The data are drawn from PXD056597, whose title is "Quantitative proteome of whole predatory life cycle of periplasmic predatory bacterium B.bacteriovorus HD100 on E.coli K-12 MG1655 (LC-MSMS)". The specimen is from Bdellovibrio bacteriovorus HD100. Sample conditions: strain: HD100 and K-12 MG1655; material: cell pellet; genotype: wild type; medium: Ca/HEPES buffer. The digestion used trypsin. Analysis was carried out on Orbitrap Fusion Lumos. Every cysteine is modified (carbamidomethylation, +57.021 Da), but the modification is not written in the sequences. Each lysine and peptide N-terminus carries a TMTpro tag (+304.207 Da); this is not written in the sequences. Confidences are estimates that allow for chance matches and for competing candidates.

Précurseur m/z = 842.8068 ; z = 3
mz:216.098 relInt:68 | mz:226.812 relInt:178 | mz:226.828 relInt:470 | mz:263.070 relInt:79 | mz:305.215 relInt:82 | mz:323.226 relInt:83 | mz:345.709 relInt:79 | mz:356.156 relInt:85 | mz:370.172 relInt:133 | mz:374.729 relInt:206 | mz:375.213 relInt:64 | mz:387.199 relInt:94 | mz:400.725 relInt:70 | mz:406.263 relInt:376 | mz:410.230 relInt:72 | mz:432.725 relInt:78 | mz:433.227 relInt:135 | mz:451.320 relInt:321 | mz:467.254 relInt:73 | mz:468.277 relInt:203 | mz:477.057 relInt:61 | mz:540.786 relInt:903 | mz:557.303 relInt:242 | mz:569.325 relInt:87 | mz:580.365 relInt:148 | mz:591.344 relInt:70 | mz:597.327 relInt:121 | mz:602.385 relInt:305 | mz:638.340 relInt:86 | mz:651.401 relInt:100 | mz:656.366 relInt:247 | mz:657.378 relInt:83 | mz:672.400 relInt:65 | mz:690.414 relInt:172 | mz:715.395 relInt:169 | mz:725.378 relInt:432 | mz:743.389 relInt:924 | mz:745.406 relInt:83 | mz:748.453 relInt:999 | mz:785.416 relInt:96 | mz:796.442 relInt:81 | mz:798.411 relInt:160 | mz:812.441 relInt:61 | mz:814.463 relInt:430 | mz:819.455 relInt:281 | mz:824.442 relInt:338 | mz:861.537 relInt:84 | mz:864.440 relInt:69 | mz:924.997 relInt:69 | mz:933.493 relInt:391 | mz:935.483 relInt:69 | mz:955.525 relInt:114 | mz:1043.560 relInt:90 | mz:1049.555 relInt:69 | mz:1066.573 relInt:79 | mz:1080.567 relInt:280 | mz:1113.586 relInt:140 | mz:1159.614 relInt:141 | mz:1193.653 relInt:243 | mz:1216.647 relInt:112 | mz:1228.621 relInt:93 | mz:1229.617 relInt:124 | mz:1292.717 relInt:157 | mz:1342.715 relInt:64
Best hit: AQSVENFLVSQGTLPAEK
ID confidence: 0.99
PTMs: only the fixed ones
Chemical formula: C100[13C]14H186N24[15N]4O35
Theoretical neutral mass: 2525.3986 Da
Error: -0.0 ppm
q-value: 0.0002
Protein match: Probable outer membrane protein (ompA, Q6MK00)
Taxon: Bdellovibrio bacteriovorus
Precursor neutral mass: 2525.399 Da
Residues the ladder does not order: A1-S3, S10-T13
Interpreted peaks: {"y1+": 451.32, "y2+": 580.37, "y3+": 651.40, "y4+": 748.45, "y4++": 374.73, "y5+": 861.54, "b3+": 591.34, "b4+": 690.41, "b5+": 819.46, "b6+": 933.49, "b7+": 1080.57, "b8+": 1193.65, "b9+": 1292.72, "b4-H2O+": 672.40, "intact tag": 305.22}